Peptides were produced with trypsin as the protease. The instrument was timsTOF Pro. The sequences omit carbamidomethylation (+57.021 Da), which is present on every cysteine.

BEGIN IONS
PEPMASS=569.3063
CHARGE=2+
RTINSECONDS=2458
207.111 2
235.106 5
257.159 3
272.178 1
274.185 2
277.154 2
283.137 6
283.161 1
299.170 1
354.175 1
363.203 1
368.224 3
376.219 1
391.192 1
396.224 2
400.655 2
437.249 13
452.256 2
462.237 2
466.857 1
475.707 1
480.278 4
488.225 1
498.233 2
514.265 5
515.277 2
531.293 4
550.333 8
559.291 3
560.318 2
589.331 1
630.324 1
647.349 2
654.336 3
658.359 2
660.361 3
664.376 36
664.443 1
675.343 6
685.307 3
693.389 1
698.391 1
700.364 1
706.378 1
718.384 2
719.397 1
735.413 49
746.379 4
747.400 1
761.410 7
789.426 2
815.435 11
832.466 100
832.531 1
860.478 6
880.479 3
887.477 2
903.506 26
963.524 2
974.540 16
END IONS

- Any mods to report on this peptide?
  No modifications to list.

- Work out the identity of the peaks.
  y2 274.19
y3 437.25
y4 550.33
y5 664.38
y6 735.41
y7 832.47
y8 903.51
y8++ 452.26
y9 974.54
b2 235.11
y2-NH3 257.16
y5-NH3 647.35
y6-NH3 718.38
y7-NH3 815.44
a2 207.11
internal-LY 277.15
internal-PAN 283.14
internal-ANL 299.17
internal-APAN 354.18
internal-LYV 376.22
internal-PANL 396.22
internal-ANLY 462.24
internal-PANLYV 658.36

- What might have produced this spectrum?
  YAAPANLYVR
Match confidence: high, 99%

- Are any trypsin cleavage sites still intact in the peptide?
  None were missed.

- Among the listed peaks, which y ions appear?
  y2, y3, y4, y5, y6, y7, y8 and y9.

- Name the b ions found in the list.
  b2.